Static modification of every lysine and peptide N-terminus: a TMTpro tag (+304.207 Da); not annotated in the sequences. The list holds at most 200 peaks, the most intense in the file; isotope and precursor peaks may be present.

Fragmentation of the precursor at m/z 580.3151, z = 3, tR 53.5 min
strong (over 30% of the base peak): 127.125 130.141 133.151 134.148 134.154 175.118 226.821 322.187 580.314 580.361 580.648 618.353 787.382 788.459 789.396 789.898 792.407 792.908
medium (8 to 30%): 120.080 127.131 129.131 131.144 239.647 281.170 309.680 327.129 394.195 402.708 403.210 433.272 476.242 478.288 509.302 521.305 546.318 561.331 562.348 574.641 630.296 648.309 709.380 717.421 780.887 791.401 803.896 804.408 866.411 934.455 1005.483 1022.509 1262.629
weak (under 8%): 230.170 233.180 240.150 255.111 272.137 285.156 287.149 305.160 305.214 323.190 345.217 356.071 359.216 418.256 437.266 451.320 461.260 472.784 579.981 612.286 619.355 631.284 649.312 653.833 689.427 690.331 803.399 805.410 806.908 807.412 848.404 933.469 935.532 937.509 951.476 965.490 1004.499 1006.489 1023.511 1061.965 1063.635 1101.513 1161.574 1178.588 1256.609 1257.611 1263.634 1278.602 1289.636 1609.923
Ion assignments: y1+ +R (175.118), y3+ +FR (478.288), y3++ (239.647), y6+ +PND (804.408), y6++ (402.708), y7+ +F (951.476), y7++ (476.242), y8+ +A (1022.509), y11++ +QGV (653.833), b1+ +Q (433.272), b2+ +Q (561.331), b3+ +G (618.353), b4+ +V (717.421), b5+ +A (788.459), b6+ +F (935.532), y3-NH3+ (461.260), y5-NH3+ (690.331), y6-NH3+ (787.382), y6-NH3++ (394.195), y7-H2O+ (933.469), y7-NH3+ (934.455), y8-H2O+ (1004.499), y8-NH3+ (1005.483), y10-NH3+ (1161.574), y11-NH3+ (1289.636), a4+ (689.427), precursor-NH3+++ (574.641), precursor+++ (580.314), int(QGV) (285.156), int(PND) (327.129), int(PNDFR) (630.296), immonium F (120.080), whole tag (305.214), reporter (127.125), reporter (127.131), reporter (129.131), reporter (130.141), reporter (131.144), reporter (133.151), reporter (134.148), reporter (134.154), y3++ isotope (240.150), y6++ isotope (403.210), precursor+++ isotope (580.648), b3+ isotope (619.355), y6+ isotope (805.410), y8-NH3+ isotope (1006.489), y8+ isotope (1023.511)
Match: QQGVAFPNDFRR [98%]
Modifications: only the fixed ones; Formula: C71[13C]7H120N22[15N]2O21; Mass error: -0.0 ppm

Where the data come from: The peptides come from proteins digested with trypsin. Instrument | Orbitrap Fusion Lumos.